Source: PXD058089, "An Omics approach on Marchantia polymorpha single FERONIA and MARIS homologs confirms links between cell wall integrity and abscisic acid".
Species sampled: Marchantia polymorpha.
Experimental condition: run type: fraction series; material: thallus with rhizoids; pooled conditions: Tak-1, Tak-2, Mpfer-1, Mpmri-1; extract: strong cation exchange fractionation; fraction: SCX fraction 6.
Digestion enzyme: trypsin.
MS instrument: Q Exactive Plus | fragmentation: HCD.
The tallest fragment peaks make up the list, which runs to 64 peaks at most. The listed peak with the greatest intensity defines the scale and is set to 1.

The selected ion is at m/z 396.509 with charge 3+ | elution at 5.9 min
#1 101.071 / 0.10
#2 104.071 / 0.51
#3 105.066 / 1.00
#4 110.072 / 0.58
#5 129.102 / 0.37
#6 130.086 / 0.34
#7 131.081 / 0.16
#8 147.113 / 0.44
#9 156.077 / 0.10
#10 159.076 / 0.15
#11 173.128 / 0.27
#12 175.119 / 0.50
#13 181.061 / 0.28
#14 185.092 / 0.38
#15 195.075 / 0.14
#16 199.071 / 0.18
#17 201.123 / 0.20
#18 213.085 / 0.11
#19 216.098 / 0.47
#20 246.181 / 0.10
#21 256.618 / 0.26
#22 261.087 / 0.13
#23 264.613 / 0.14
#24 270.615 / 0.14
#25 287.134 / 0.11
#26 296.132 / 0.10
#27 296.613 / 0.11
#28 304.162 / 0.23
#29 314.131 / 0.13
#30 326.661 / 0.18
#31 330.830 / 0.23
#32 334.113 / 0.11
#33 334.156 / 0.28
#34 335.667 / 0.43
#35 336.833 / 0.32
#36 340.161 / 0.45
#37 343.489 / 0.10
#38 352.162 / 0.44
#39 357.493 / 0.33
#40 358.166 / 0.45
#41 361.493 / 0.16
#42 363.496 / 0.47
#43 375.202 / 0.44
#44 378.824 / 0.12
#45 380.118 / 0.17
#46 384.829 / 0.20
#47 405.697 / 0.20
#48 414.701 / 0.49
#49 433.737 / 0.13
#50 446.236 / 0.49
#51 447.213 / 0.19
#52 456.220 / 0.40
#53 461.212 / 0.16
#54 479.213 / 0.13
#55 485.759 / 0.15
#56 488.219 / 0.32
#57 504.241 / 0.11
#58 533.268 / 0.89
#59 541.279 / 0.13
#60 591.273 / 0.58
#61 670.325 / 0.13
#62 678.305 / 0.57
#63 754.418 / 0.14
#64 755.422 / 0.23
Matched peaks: y1 +R (175.119), y2 +E (304.162), y3 +A (375.202), y4 +A (446.236), y5 +S (533.268), y6 +H (670.325), y6^2 (335.667), y8^2 +GT (414.701), y9^2 +M[+15.9949] (488.219), y10^3 +P (358.166), b2 +DP (213.085), y2-17 (287.134), y6-18^2 (326.661), y8-18^2 (405.697), y9-64^2 (456.220), y9-18^2 (479.213), b2-18 (195.075), a2 (185.092), imm. H (110.072)
Sequence: DPM[+15.9949]GTHSAAER - very strong
Modifications: oxidation on M3; Calculated mass: 1186.5037 Da; Cleavages seen: 9 of 10; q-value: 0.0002; Precursor neutral mass: 1186.505 Da; Residues the ladder does not order: G4-T5